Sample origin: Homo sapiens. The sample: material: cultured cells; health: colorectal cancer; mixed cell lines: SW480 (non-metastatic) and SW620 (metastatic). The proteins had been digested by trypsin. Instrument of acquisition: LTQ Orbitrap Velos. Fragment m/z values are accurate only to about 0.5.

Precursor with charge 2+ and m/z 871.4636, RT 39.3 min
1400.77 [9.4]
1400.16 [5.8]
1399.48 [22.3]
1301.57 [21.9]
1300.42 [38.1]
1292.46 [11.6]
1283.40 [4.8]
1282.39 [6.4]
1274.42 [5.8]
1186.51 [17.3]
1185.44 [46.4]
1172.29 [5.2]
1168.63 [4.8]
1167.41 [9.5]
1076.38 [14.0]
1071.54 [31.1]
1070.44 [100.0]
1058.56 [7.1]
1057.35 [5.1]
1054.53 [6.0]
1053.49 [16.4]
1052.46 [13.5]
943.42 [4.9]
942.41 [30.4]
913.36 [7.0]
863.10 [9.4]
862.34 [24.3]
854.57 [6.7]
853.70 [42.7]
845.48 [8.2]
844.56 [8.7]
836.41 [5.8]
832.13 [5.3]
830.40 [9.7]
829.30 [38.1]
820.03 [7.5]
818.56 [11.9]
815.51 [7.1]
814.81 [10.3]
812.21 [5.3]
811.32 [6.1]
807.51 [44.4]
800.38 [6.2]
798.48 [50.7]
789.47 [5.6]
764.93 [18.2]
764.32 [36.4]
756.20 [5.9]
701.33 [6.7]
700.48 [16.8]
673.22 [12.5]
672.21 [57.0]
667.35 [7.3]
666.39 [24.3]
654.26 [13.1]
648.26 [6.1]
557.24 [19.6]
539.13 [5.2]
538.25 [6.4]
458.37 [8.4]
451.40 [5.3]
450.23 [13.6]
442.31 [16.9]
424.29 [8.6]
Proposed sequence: LTKVDDQIYSEFRK - 99%
Chemical formula: C78H124N20O25; Theoretical neutral mass: 1740.9046 Da; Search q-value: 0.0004; Protein's organism: Homo sapiens; Neutral mass: 1740.913 Da; Order taken from the database: S10-E11, F12-R13
Annotation: y3 (450.23), y5 (666.39), y6 (829.30), y7 (942.41), y8 (1070.44), y9 (1185.44), y10 (1300.42), y11 (1399.48), y11^2 (700.48), y12^2 (764.32), y13^2 (814.81), b4 (442.31), b5 (557.24), b6 (672.21), b7 (800.38), b8 (913.36), b9 (1076.38), b11 (1292.46), b13^2 (798.48), y5-H2O (648.26), y6-H2O (811.32), y8-H2O (1052.46), y8-NH3 (1053.49), y9-H2O (1167.41), b4-H2O (424.29), b6-H2O (654.26), b9-H2O (1058.56), b11-H2O (1274.42), precursor-H2O^2 (862.34), y3 iso1 (451.40), y5 iso1 (667.35), b6 iso1 (673.22), y6 iso1 (830.40), y7 iso1 (943.42), y8-NH3 iso1 (1054.53), y8 iso1 (1071.54), y9 iso1 (1186.51), y10 iso1 (1301.57)